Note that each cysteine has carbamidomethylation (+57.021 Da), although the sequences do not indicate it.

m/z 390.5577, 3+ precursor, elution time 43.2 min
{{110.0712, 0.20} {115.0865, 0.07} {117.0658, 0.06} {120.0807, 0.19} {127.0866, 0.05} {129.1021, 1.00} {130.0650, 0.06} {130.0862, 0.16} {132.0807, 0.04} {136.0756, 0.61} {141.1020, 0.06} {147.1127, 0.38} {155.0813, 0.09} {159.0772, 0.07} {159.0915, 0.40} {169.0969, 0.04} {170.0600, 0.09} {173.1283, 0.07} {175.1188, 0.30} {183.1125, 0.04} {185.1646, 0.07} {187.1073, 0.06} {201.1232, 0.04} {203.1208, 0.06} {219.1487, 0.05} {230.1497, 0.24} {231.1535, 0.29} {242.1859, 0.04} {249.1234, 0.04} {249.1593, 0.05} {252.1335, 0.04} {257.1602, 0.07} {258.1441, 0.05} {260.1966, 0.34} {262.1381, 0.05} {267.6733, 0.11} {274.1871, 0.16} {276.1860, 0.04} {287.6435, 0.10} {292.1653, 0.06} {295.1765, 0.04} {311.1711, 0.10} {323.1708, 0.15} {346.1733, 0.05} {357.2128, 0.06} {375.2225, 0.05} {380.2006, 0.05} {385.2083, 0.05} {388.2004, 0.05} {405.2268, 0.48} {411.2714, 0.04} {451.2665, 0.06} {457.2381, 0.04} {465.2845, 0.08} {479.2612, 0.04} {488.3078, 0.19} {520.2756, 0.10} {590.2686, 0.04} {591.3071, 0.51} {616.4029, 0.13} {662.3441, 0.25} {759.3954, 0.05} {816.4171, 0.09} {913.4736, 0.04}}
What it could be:
1. KKPGPAWMVR (99%)
Modified residues: none
Share of listed intensity explained: 47%
Source protein: Microtubule associated protein 6 (MAP6, E1B919)
Protein's organism: Bos taurus
Residues the ladder does not order: none
Assigned peaks: int PG-CO at 127.0866 | b2++ at 129.1021 | int PA-CO at 141.1020 | int PG at 155.0813 | Imm-W at 159.0915 | int PA at 169.0969 | y1 at 175.1188 | int PGP at 252.1335 | y2-NH3 at 257.1602 | y2 at 274.1871 | y4-NH3++ at 287.6435 | int PGPA at 323.1708 | y6++ at 380.2006 | y3-NH3 at 388.2004 | y3 at 405.2268 | b4 at 411.2714 | y8++ at 457.2381 | y4 at 591.3071 | y5 at 662.3441 | y6 at 759.3954 | y7 at 816.4171 | y8 at 913.4736

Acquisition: The sample derives from Bos taurus. The proteins had been digested by trypsin. Spectra were recorded on Orbitrap Exploris 480 using HCD fragmentation.